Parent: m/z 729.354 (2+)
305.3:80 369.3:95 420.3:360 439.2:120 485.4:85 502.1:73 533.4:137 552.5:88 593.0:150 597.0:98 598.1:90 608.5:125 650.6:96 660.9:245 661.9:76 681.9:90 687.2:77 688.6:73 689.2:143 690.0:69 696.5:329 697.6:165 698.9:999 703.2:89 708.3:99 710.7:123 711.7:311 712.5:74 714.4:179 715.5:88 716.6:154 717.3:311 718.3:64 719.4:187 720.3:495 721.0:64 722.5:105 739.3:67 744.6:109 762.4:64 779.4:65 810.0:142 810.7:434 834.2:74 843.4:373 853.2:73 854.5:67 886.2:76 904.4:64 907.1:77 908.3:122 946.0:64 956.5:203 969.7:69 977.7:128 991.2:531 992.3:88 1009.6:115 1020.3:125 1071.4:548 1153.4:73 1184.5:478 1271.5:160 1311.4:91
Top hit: WSIDLM(+15.99)YIDASK (99%)
PTMs: oxidation on M6 | Elemental formula: C66H100N14O21S | Intensity explained: 37% | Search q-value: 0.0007 | Neutral mass: 1456.693 Da
Ion assignments:
305.3 80 y3
369.3 95 b3-H2O
420.3 360 y4
439.2 120 unknown
485.4 85 unknown
502.1 73 b4
533.4 137 y5
552.5 88 unknown
593.0 150 y10²⁺
597.0 98 unknown
598.1 90 unknown
608.5 125 unknown
650.6 96 unknown
660.9 245 unknown
661.9 76 unknown
681.9 90 unknown
687.2 77 unknown
688.6 73 unknown
689.2 143 unknown
690.0 69 unknown
696.5 329 y6
697.6 165 y6 isotope
698.9 999 unknown
703.2 89 unknown
708.3 99 unknown
710.7 123 unknown
711.7 311 unknown
712.5 74 unknown
714.4 179 unknown
715.5 88 unknown
716.6 154 unknown
717.3 311 unknown
718.3 64 unknown
719.4 187 unknown
720.3 495 p-H2O²⁺
721.0 64 unknown
722.5 105 unknown
739.3 67 unknown
744.6 109 unknown
762.4 64 b6
779.4 65 unknown
810.0 142 unknown
810.7 434 unknown
834.2 74 unknown
843.4 373 y7
853.2 73 unknown
854.5 67 unknown
886.2 76 unknown
904.4 64 unknown
907.1 77 unknown
908.3 122 unknown
946.0 64 unknown
956.5 203 y8
969.7 69 unknown
977.7 128 unknown
991.2 531 unknown
992.3 88 unknown
1009.6 115 unknown
1020.3 125 b8-H2O
1071.4 548 y9
1153.4 73 b9
1184.5 478 y10
1271.5 160 y11
1311.4 91 b11

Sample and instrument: The study's record names Bathymodiolus thermophilus and Bathymodiolus azoricus. Recorded for this sample: material: gill tissue. Proteins were proteolysed with trypsin. Fragment masses are of low resolution, good to about 0.5 m/z.